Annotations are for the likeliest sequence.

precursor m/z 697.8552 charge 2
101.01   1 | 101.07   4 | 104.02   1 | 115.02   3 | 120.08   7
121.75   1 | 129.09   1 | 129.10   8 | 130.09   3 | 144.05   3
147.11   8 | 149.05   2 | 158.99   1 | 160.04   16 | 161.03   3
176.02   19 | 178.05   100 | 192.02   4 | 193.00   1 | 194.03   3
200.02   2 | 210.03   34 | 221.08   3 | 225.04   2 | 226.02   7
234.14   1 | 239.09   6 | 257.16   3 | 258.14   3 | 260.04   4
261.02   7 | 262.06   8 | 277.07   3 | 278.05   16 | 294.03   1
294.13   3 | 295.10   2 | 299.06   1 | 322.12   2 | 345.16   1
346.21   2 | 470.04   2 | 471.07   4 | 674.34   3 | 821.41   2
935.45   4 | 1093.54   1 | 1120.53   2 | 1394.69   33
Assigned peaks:
147.11 → y(1)
346.21 → y(3)
674.34 → b(6)
821.41 → b(7)
935.45 → b(8)
1120.53 → b(10)
129.10 → y(1)-H2O
130.09 → y(1)-NH3
257.16 → y(2)-H2O
258.14 → y(2)-NH3
1394.69 → p
101.07 → immonium Q
120.08 → immonium F
Ranked matches:
  SRSETLFNNAQK: 0.90
Mods: none | Chemical formula: C58H95N19O21 | Stretches of unproven order: S1-L6

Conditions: Digested with trypsin. Recorded on Orbitrap Fusion. The peak lists were processed by MaxQuant, which moves fragments of known charge to their 1+ m/z.